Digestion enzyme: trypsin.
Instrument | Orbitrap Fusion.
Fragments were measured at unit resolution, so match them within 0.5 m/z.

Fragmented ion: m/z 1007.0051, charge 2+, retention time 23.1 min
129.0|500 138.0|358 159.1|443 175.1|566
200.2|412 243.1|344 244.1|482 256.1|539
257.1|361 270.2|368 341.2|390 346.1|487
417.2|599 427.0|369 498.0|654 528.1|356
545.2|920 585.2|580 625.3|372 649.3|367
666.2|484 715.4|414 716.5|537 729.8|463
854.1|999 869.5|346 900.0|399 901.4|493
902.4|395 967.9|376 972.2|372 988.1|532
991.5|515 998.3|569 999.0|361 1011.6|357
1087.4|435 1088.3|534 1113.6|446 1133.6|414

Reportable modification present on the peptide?
No.

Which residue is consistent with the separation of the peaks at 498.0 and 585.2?
The gap comes to 87.2. The residue that fits is serine (S), residue mass 87.0.

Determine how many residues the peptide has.
It has 19 residues.

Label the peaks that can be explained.
129.0 y(1)-H2O
159.1 imm W
256.1 b(3)
346.1 y(3)
417.2 y(4)
498.0 b(5)
545.2 y(5)
585.2 b(6)
715.4 y(7)
901.4 y(8)
998.3 precursor-H2O²⁺
1087.4 y(10)

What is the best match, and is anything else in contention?
APSIESVNQGEWAVQAAQK
Confidence in the match: 99%

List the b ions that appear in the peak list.
b3, b5 and b6.